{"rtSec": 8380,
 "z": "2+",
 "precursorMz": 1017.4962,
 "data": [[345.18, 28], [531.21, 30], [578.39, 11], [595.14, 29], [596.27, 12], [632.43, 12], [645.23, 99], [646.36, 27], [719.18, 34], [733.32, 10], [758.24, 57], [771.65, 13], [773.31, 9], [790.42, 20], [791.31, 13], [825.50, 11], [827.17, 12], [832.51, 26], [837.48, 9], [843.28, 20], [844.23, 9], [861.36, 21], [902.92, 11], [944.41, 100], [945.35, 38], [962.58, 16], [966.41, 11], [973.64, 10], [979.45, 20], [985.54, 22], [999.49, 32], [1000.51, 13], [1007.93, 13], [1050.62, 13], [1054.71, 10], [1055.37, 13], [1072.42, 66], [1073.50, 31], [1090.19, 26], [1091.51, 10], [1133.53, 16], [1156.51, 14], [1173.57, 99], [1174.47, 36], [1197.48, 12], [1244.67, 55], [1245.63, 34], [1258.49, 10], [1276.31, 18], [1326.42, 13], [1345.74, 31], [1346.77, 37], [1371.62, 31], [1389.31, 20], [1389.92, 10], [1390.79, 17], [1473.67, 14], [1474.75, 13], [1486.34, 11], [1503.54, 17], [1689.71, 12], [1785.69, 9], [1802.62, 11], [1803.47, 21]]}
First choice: TQSDEQTATQWINWLGR
Probability: 0.99
Mods: none; Molecular formula: C88H132N26O30; Calculated monoisotopic mass: 2032.9603 Da; Explained intensity: 67%; Bond coverage: 12 of 16; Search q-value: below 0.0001; Protein match: Inner membrane protein YejM (yejM, P0AD29); Organism: Escherichia coli; Order taken from the database: T1-Q2, S3-E5, G16-R17
Peak annotations: 345.18 (y3), 531.21 (y4), 578.39 (y9-H2O²⁺), 645.23 (y5), 646.36 (y5 M+1), 758.24 (y6), 773.31 (b7-NH3), 790.42 (b7), 791.31 (b7 M+1), 843.28 (b8-H2O), 861.36 (b8), 902.92 (y15²⁺), 944.41 (y7), 945.35 (y7 M+1), 1055.37 (y8-NH3), 1072.42 (y8), 1073.50 (y8 M+1), 1090.19 (b10), 1156.51 (y9-NH3), 1173.57 (y9), 1174.47 (y9 M+1), 1244.67 (y10), 1245.63 (y10 M+1), 1258.49 (b11-H2O), 1276.31 (b11), 1345.74 (y11), 1371.62 (b12-H2O), 1473.67 (y12), 1474.75 (y12 M+1), 1503.54 (b13), 1689.71 (b14), 1785.69 (b15-NH3), 1802.62 (b15)

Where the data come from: Biological source: Escherichia coli. Experimental condition: material: cells. The digestion used trypsin. Acquired on LTQ Orbitrap Elite with CID. Fragment masses are of low resolution, good to about 0.5 m/z.